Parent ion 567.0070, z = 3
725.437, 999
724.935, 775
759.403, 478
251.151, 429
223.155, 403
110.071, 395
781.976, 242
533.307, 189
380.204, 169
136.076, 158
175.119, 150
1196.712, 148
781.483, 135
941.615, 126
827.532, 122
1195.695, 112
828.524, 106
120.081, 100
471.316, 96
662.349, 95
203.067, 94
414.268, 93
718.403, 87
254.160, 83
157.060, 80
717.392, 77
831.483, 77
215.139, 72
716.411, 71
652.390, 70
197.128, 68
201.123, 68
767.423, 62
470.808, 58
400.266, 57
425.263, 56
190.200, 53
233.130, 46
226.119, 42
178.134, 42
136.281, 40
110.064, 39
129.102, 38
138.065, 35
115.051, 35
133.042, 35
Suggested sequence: HLPRPLLLPESALSR
P(correct): 99%
Elemental formula: C77H131N23O20 | Theoretical neutral mass: 1697.9941 Da | Precursor error: +3.0 ppm | Intensity explained: 68% | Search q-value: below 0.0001 | From protein: Myb family DNA-binding domain-containing protein (TGME49_275480, S8GDA5) | Taxon: Toxoplasma gondii | Neutral mass: 1697.999 Da | Order not fixed by the main ion series: P3-R4, P5-L7, S11-S14
Annotated peaks: y13++ isotope = 725.44 | y13++ = 724.94 | y7 = 759.40 | b2 = 251.15 | a2 = 223.16 | imm(H) = 110.07 | y5 = 533.31 | y7++ = 380.20 | y1 = 175.12 | y14++ = 781.48 | b7 = 827.53 | y11 = 1195.70 | y6 = 662.35 | b7++ = 414.27 | int. PR = 254.16 | int. LS = 201.12 | b8++ = 470.81

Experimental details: Species of origin: Toxoplasma gondii ME49. Experimental condition: strain: ME49; extract: in-gel tryptic digest. Digest: trypsin. Spectra from Orbitrap Eclipse.